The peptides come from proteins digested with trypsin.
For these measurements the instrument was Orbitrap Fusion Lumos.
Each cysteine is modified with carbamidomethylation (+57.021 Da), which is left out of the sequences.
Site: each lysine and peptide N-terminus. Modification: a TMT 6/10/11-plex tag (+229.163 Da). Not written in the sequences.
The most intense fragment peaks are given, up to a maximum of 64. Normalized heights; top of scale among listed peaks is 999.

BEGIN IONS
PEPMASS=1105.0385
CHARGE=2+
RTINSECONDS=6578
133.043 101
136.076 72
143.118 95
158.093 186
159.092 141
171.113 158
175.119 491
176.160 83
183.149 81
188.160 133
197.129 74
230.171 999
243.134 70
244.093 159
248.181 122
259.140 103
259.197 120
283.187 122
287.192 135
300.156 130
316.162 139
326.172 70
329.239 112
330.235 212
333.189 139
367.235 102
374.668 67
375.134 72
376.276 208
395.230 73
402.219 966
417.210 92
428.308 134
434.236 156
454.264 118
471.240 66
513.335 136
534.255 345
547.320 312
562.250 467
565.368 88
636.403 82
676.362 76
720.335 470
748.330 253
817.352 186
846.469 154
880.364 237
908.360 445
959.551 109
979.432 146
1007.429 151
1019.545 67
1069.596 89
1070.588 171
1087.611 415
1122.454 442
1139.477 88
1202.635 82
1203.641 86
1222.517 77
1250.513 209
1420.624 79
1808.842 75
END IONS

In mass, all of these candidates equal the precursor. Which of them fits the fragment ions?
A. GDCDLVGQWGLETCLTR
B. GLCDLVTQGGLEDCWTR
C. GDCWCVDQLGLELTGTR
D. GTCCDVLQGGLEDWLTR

Which one? C, GDCWCVDQLGLELTGTR.

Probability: 0.99
Identified fragments:
- cleaved tag, 230.171
- b2, 402.219
- y1, 175.119
- a4, 720.335
- b3, 562.250
- b5, 908.360
- b7, 1122.454
- y10, 1087.611
- a3, 534.255
- y5, 547.320
- b4, 748.330
- a5, 880.364
- b8, 1250.513
- y1-NH3, 158.093
- y10-NH3, 1070.588
- internal DQ, 244.093
- internal LG, 171.113
- y4, 434.236
- y8, 846.469
- b6, 1007.429
- a6, 979.432
- W immonium, 159.092
- y3-NH3, 316.162
- y3, 333.189
- b1, 287.192
- internal GLE, 300.156
- a1, 259.197
- y9, 959.551
- y2-NH3, 259.140
- C(cam) immonium, 133.043
- internal LG-CO, 143.118
- y4-NH3, 417.210
- y10-H2O, 1069.596
- y11 iso1, 1203.641
- y11, 1202.635
- b10, 1420.624
- a8, 1222.517
- y6, 676.362
- internal CVD, 375.134
- internal LE, 243.134